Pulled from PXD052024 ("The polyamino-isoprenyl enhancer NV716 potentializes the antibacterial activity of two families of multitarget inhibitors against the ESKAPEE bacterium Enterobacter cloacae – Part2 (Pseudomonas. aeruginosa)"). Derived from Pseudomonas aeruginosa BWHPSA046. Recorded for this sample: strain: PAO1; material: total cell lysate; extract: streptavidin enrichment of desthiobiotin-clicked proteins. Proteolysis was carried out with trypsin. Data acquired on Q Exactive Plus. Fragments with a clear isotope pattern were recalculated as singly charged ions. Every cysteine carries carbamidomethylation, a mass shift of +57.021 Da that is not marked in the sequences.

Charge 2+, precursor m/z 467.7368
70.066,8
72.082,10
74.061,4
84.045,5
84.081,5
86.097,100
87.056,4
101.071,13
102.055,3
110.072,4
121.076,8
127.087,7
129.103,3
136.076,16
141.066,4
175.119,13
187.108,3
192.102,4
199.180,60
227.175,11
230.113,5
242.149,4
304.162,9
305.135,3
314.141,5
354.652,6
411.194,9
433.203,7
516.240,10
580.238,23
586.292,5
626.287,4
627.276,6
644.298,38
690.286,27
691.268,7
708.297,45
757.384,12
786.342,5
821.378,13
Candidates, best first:
#1 LLQM[+15.9949]EER [near certain, 99%]
Elemental formula: C38H67N11O14S
Monoisotopic mass: 933.4590 Da
Share of listed intensity explained: 78%
Cleavages seen: 6 of 6
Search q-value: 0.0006
Neutral mass: 933.459 Da
Peaks accounted for:
70.066,8 <unassigned>
72.082,10 <unassigned>
74.061,4 <unassigned>
84.045,5 <imm(E-H2O)>
84.081,5 <unassigned>
86.097,100 <imm(L/I)>
87.056,4 <unassigned>
101.071,13 <imm(Q)>
102.055,3 <imm(E)>
110.072,4 <unassigned>
121.076,8 <unassigned>
127.087,7 <unassigned>
129.103,3 <unassigned>
136.076,16 <unassigned>
141.066,4 <unassigned>
175.119,13 <y1>
187.108,3 <unassigned>
192.102,4 <unassigned>
199.180,60 <a2>
227.175,11 <b2>
230.113,5 <unassigned>
242.149,4 <int. LQ>
304.162,9 <y2>
305.135,3 <unassigned>
314.141,5 <unassigned>
354.652,6 <y5++>
411.194,9 <y6++>
433.203,7 <y3>
516.240,10 <y4-CH4SO>
580.238,23 <y4>
586.292,5 <unassigned>
626.287,4 <unassigned>
627.276,6 <unassigned>
644.298,38 <y5-CH4SO>
690.286,27 <y5-H2O>
691.268,7 <y5-NH3>
708.297,45 <y5>
757.384,12 <y6-CH4SO>
786.342,5 <unassigned>
821.378,13 <y6>